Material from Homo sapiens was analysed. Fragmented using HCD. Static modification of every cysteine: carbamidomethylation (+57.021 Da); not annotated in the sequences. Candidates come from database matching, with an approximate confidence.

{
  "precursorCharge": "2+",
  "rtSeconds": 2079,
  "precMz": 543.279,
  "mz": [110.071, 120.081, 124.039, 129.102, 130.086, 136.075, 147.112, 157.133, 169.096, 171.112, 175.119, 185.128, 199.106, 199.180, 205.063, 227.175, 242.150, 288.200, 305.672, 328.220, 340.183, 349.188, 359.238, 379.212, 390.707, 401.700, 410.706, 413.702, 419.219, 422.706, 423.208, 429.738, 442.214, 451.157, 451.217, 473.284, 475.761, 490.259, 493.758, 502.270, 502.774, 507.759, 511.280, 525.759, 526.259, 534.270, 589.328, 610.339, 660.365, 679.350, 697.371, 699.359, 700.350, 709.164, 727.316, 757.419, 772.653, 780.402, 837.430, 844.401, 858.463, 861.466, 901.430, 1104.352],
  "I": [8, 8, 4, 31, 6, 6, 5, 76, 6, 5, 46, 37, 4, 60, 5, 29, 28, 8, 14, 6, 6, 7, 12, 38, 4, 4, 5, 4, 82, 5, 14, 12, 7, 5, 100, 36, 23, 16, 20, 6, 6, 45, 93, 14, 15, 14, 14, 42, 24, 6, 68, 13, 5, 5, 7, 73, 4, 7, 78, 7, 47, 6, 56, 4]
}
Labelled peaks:
mz,ion
175.119,y1
288.200,y2
359.238,y3
473.284,y4
610.339,y5
305.672,y5 2+
697.371,y6
349.188,y6 2+
844.401,y7
422.706,y7 2+
901.430,y8
451.217,y8 2+
507.759,y9 2+
185.128,b2
242.150,b3
727.316,b7
340.183,y6-H2O 2+
390.707,y7-CH4SO 2+
413.702,y7-H2O 2+
837.430,y8-CH4SO
419.219,y8-CH4SO 2+
442.214,y8-H2O 2+
475.761,y9-CH4SO 2+
157.133,a2
511.280,precursor-CH4SO 2+
534.270,precursor-H2O 2+
171.112,int LG
205.063,int GM[Oxidation]
110.071,imm H
Sequence: ALGM[Oxidation]SHNAIR
Match confidence: near certain, 99%
Runners-up: nothing close
Modified residues: oxidation on M4
Formula: C44H76N16O14S
Calculated monoisotopic mass: 1084.5448 Da
Share of listed intensity explained: 64%
Protein match: Peroxisome proliferator-activated receptor delta (PPARD, Q03181)
Residues: 135-144
Measured neutral mass: 1084.543 Da